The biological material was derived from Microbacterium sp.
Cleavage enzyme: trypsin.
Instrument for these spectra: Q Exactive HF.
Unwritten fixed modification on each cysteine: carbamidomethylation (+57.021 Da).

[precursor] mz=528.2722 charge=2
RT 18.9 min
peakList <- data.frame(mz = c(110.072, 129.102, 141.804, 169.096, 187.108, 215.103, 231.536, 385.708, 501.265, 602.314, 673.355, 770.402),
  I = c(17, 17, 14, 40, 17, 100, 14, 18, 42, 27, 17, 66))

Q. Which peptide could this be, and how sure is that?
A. VDAPATPEQK (confidence 99%)

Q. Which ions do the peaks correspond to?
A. y1-18 at 129.102, int. AP at 169.096, a2 at 187.108, b2 at 215.103, y7^2 at 385.708, y4 at 501.265, y5 at 602.314, y6 at 673.355, y7 at 770.402

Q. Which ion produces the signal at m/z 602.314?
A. The signal at m/z 602.314 is annotated y5: the last 5 residues (TPEQK), charge 1+.

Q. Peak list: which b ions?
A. b2.